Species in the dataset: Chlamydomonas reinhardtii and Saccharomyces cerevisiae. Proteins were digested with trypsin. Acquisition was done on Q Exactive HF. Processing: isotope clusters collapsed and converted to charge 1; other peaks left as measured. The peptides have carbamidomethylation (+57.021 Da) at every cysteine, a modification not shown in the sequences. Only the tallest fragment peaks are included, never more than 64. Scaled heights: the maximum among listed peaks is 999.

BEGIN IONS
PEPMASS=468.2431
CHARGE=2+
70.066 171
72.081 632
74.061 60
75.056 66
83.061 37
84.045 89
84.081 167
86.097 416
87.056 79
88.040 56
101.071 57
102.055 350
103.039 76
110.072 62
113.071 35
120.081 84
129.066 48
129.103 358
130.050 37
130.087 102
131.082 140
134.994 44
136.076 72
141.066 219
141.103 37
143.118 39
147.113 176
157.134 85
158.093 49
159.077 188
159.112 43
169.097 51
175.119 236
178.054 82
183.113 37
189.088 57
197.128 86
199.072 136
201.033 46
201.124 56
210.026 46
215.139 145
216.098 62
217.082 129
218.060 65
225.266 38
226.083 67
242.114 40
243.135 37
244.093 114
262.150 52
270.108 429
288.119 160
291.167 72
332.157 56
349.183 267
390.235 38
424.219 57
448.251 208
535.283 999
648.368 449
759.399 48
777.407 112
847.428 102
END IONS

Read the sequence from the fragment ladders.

Taking the precursor at m/z 468.2431 with its charge of 2+, we get a neutral mass of 934.472 Da.

y ladder, starting at 19.018 for water plus a proton, read from the C-terminus:
y1 175.119: +156.101 = R
y2 262.150: +87.031 = S
y3 349.183: +87.033 = S
y4 448.251: +99.068 = V
y5 535.283: +87.032 = S
y6 648.368: +113.085 = L/I
y7 777.407: +129.039 = E
From the end of the y ladder to the whole peptide (MH+): 158.07 = tentatively A + S, or G + T, order unknown

The b ions, taken from the N-terminus, build up from a proton (1.007):
b2 159.077: +158.070 = tentatively A + S, or G + T, order unknown
b3 288.119: +129.042 = E

These steps get as far as [gap 158.070]ELSVSSR, leaving the gaps open. I and L are not distinguished.

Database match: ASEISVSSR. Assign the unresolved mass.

158.070 = AS (calculated 158.069)
Total: 934.472 Da calculated, 934.472 Da from the precursor.

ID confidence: 99%
Fragment matches:
V immonium: 72.081
E-H2O immonium: 84.045
L/I immonium: 86.097
E immonium: 102.055
a2: 131.082
b2-H2O: 141.066
y1-NH3: 158.093
b2: 159.077
y1: 175.119
int IS-H2O: 183.113
int SE-CO: 189.088
int SE-H2O: 199.072
int IS: 201.124
int EI-CO: 215.139
int SE: 217.082
int EI: 243.135
y2: 262.150
b3-H2O: 270.108
b3: 288.119
y3-NH3: 332.157
y3: 349.183
y4: 448.251
y5: 535.283
y6: 648.368
y7-H2O: 759.399
y7: 777.407